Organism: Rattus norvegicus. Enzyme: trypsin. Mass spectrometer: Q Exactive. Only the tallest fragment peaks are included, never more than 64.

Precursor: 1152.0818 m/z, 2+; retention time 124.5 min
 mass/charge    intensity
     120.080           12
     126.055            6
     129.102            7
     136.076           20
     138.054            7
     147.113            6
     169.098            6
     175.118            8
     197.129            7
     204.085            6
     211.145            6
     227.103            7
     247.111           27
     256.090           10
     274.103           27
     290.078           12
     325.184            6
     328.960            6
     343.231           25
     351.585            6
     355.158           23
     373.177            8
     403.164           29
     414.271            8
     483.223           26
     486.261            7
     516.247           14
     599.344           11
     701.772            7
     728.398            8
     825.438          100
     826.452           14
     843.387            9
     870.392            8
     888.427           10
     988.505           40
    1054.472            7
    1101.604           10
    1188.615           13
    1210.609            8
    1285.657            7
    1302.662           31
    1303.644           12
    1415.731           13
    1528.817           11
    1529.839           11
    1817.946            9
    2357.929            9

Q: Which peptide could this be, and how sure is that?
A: DGTVLC(+57.02)ELINSLYPEGQAPVK, probability 0.99

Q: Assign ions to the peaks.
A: y1 (147.113); y3 (343.231); y4 (414.271); y6 (599.344); y7 (728.398); y8 (825.438); y9 (988.505); y10 (1101.604); y11 (1188.615); y12 (1302.662); y13 (1415.731); y14 (1528.817); y16 (1817.946); b3 (274.103); b4 (373.177); b5 (486.261); b8 (888.427); y1-H2O (129.102); y12-NH3 (1285.657); b3-H2O (256.090); b4-H2O (355.158); b8-H2O (870.392); AP internal (169.098); PV internal (197.129); PE internal (227.103); C(+57.02)E internal (290.078); LC(+57.02)E internal (403.164); LC(+57.02)EL internal (516.247); Y immonium (136.076)

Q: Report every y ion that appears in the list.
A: y1, y3, y4, y6, y7, y8, y9, y10, y11, y12, y13, y14 and y16.

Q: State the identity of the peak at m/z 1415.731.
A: m/z 1415.731 is identified as y13, representing the last 13 residues (INSLYPEGQAPVK), charge 1+.

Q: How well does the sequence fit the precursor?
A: Expected m/z 1152.0830; deviation -1.1 ppm.

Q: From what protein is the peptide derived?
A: Transgelin-2 (Tagln2, Q5XFX0), residues 58 to 78.